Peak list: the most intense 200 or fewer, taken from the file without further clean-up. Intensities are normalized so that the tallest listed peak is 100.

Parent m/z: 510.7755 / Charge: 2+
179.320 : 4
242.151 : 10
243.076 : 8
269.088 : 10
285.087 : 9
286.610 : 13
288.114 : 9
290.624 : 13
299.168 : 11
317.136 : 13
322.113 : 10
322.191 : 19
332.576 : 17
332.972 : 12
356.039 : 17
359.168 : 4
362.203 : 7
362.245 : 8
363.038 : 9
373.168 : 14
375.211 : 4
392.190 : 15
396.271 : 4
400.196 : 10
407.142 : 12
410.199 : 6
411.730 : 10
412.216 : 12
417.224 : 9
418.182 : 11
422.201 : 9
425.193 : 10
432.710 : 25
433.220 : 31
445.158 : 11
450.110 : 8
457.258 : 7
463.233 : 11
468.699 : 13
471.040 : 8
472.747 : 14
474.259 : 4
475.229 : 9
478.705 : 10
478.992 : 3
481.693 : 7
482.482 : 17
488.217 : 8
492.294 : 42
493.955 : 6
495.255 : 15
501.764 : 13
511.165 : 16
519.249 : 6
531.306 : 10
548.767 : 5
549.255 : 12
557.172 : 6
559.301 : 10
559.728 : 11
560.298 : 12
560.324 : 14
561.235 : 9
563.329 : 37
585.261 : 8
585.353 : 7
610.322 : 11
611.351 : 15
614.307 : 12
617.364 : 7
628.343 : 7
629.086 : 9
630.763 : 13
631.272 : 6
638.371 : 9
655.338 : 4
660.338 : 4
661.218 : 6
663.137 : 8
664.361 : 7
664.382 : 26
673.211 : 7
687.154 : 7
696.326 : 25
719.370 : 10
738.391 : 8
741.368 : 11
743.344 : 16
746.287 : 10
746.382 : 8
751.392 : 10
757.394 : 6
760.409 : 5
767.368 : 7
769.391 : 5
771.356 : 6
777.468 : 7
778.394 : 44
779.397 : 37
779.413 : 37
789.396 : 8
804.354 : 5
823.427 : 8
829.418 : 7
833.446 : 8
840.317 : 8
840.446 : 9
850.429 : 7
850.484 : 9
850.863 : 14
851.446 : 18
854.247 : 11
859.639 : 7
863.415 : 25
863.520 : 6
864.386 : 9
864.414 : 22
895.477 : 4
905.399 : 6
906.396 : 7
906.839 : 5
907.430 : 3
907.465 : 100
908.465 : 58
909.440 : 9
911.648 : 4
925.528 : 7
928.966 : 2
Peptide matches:
#1 LGADTAAVFR | 0.99
Modified residues: none
Theoretical neutral mass: 1019.5400 Da
Precursor error: -3.5 ppm
Bonds covered: 7 of 9
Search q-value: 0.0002
Taxon: Caulobacter vibrioides
Residues the ladder does not order: A7-V8, F9-R10
Interpreted peaks: y9 907.465, y9 iso1 908.465, y4 492.294, y5 563.329, y7 779.413, y6 664.382, y2 322.191, precursor-H2O²⁺ 501.764, b3 242.151, y8 850.429

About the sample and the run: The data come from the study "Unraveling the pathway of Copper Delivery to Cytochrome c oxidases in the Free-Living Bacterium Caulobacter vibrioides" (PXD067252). Species: Caulobacter vibrioides NA1000. Sample details: strain: NA1000; material: whole cells. The sample was digested using trypsin. Measured on timsTOF Pro.